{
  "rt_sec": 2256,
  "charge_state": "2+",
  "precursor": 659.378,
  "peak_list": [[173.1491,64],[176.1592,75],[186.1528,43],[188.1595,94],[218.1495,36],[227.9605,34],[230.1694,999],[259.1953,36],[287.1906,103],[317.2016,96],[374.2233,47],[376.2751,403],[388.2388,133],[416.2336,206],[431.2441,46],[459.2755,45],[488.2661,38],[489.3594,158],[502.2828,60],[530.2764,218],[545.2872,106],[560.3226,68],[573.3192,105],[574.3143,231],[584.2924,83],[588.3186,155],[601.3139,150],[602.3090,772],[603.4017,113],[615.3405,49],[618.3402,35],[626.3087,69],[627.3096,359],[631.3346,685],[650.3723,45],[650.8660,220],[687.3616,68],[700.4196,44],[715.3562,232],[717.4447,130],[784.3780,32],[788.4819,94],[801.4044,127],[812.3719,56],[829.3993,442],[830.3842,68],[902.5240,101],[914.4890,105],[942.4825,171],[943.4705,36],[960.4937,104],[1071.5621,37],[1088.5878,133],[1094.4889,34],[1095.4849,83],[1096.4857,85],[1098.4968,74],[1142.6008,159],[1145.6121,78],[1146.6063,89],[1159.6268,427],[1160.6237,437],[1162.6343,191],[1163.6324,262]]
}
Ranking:
1. [TMT6plex]-GENANNIK[TMT6plex], probability 0.99
Modifications: a TMT 6/10/11-plex tag on the N-terminus and a TMT 6/10/11-plex tag on K8; Elemental formula: C50[13C]8H98N14[15N]2O18; Calculated monoisotopic mass: 1316.7454 Da; Matched intensity: 46%; Backbone bonds with an ion: 7 of 7; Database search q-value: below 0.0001; Protein match: Leucine-rich PPR motif-containing protein, mitochondrial (bsf, Q9VJ86); Observed mass: 1316.741 Da; Stretches of unproven order: none
Annotated peaks: {"intact tag": 230.1694, "b6": 829.3993, "y1": 376.2751, "b5": 715.3562, "p-17^2+": 650.8660, "b3": 530.2764, "b2": 416.2336, "b7": 942.4825, "y2": 489.3594, "b4": 601.3139, "a2": 388.2388, "y4": 717.4447, "a6": 801.4044, "y3": 603.4017, "a4": 573.3192, "a7": 914.4890, "b1": 287.1906, "y6": 902.5240, "y5": 788.4819, "b4-17": 584.2924, "a5": 687.3616, "a3": 502.2828, "b6-17": 812.3719, "p-18^2+": 650.3723, "y4-17": 700.4196, "a1": 259.1953}

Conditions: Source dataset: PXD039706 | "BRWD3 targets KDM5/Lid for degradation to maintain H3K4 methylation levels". Material from Drosophila melanogaster was analysed. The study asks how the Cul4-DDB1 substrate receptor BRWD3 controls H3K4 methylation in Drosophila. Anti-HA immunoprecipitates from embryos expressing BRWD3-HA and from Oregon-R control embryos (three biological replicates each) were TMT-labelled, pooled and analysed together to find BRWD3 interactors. Conditions of this sample: material: embryos; time: 18-24 h after egg laying; extract: anti-HA immunoprecipitation; mixed conditions: BRWD3-HA IP and Oregon-R control IP, 3 replicates each. Digestion protease: trypsin. The instrument in this experiment was Orbitrap Fusion; ions were fragmented by HCD.